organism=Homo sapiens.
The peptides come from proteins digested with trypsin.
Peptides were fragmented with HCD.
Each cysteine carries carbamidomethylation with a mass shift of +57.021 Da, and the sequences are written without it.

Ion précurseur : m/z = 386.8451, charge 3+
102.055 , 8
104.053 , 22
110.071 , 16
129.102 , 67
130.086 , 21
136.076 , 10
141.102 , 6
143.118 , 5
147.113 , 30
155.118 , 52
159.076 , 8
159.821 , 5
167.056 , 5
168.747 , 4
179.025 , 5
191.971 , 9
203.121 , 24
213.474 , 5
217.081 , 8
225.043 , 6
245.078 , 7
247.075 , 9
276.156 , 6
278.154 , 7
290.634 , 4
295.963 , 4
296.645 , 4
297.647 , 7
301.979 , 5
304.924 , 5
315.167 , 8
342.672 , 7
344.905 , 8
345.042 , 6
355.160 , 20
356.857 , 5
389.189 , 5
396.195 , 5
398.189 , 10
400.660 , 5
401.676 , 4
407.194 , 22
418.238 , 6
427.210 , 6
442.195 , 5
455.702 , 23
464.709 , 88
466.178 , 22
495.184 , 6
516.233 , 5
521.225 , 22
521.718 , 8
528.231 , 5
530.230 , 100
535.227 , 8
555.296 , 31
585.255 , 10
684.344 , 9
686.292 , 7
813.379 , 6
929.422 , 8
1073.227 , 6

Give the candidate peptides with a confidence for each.
VMDEEHRDK
Confidence: 99%

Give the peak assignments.
102.055 = Imm-E | 104.053 = Imm-M | 110.071 = Imm-H | 129.102 = y1-H2O | 130.086 = y1-NH3 | 147.113 = y1 | 203.121 = a2 | 217.081 = DE-CO internal | 245.078 = DE internal | 247.075 = MD internal | 278.154 = y4^2+ | 342.672 = y5^2+ | 398.189 = y6-H2O^2+ | 407.194 = y6^2+ | 418.238 = y3 | 455.702 = y7-H2O^2+ | 464.709 = y7^2+ | 521.225 = y8-H2O^2+ | 521.718 = y8-NH3^2+ | 530.230 = y8^2+ | 555.296 = y4 | 684.344 = y5 | 813.379 = y6